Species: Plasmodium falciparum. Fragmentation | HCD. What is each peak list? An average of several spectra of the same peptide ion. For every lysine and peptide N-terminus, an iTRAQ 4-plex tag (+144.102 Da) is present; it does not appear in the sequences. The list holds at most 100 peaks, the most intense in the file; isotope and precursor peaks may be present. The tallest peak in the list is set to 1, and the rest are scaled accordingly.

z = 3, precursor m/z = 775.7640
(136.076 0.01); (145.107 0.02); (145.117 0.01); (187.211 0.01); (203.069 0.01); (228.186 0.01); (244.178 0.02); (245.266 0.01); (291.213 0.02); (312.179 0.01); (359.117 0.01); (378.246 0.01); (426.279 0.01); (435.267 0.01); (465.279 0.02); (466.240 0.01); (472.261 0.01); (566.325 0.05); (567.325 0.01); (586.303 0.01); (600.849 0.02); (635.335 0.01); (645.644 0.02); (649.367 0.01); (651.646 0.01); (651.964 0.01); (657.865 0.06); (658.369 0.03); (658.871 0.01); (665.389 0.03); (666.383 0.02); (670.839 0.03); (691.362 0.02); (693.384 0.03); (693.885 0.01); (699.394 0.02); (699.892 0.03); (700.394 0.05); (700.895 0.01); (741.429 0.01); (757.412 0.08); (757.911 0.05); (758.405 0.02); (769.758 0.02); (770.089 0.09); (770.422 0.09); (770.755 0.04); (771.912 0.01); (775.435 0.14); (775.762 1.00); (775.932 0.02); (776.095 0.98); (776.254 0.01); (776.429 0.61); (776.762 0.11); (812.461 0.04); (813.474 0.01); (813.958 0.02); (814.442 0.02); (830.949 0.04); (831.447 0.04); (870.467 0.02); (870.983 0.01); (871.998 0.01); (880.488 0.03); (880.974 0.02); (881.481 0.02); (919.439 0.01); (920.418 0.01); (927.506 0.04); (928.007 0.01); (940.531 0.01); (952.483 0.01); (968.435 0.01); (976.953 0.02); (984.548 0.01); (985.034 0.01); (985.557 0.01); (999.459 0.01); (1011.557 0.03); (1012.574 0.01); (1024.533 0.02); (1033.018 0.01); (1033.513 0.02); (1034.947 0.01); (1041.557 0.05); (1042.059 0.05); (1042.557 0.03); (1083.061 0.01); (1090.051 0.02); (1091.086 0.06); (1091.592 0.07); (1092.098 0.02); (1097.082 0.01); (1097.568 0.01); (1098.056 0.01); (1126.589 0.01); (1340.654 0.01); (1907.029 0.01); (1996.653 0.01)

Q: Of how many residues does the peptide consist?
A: 17 residues.

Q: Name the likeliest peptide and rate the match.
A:
1. VNNNILDKDAQFVTSSK | 99%

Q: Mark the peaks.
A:
291.213 → y(1)
378.246 → y(2)
465.279 → y(3)
566.325 → y(4)
665.389 → y(5)
940.531 → y(7)
1011.557 → y(8)
1126.589 → y(9)
699.892 → y(10)^2
813.958 → y(12)^2
870.467 → y(13)^2
984.548 → y(15)^2
1041.557 → y(16)^2
244.178 → b(1)
472.261 → b(3)
586.303 → b(4)
699.394 → b(5)
812.461 → b(6)
927.506 → b(7)
657.865 → b(9)^2
693.384 → b(10)^2
757.412 → b(11)^2
830.949 → b(12)^2
880.488 → b(13)^2
691.362 → y(10)-NH3^2
1033.018 → y(16)-NH3^2
649.367 → b(9)-NH3^2
769.758 → parent-H2O^3
770.089 → parent-NH3^3
775.762 → parent^3
145.107 → tag ion
567.325 → y(4) isotope
658.369 → b(9)^2 isotope
658.871 → b(9)^2 2nd isotope
666.383 → y(5) isotope
693.885 → b(10)^2 isotope
700.394 → y(10)^2 isotope
700.895 → y(10)^2 2nd isotope
757.911 → b(11)^2 isotope
758.405 → b(11)^2 2nd isotope
770.422 → parent-NH3^3 isotope
770.755 → parent-NH3^3 2nd isotope
776.095 → parent^3 isotope
776.429 → parent^3 2nd isotope
776.762 → parent^3 3rd isotope
813.474 → b(6) isotope
831.447 → b(12)^2 isotope
870.983 → y(13)^2 isotope
985.034 → y(15)^2 isotope
1012.574 → y(8) isotope
1033.513 → y(16)-NH3^2 isotope
1042.059 → y(16)^2 isotope
1042.557 → y(16)^2 2nd isotope

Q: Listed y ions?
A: y1, y2, y3, y4, y5, y7, y8, y9, y10, y12, y13, y15 and y16.

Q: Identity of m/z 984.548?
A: The peak at m/z 984.548 comes from y(15)^2, that is, the last 15 residues (NNILDKDAQFVTSSK), charge 2+.